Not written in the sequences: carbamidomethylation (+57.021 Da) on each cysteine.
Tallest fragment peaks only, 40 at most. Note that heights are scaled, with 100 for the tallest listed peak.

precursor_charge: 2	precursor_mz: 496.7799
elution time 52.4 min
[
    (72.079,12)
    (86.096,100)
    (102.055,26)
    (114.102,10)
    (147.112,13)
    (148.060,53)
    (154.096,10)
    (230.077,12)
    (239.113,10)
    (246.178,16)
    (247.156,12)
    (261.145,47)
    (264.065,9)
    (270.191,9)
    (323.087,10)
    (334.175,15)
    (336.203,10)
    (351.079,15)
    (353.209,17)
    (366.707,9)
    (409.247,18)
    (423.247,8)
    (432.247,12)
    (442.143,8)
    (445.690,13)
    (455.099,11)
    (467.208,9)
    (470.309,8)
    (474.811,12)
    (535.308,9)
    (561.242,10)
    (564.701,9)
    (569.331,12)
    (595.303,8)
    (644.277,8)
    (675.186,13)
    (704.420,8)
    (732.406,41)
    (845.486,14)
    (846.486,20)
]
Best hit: LRELGYLE
Conf.: fair
Measured neutral mass: 991.545 Da
Matched peaks: [(86.096, "imm. L/I"), (102.055, "imm. E"), (148.060, "y1"), (261.145, "y2"), (270.191, "b2"), (334.175, "int LGY"), (366.707, "b6 2+"), (423.247, "b7 2+"), (569.331, "b5"), (732.406, "b6"), (845.486, "b7")]

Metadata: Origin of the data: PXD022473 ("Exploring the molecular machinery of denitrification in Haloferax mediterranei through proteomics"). Source species: Haloferax mediterranei ATCC 33500. Sample details: strain: R-4 (ATCC 33500); material: membrane fraction (detergent micelles); genotype: wild type; treatment: anaerobic with 50 mM nitrate (denitrifying); time: 6 days anaerobic incubation; medium: 20% salt water with 0.5% yeast extract; extract: Triton X-100 solubilised membrane proteins; method: reversed-phase peptide LC, positive ESI QTOF, Auto MS/MS. Protease for the digest: trypsin. Fragmentation: CID.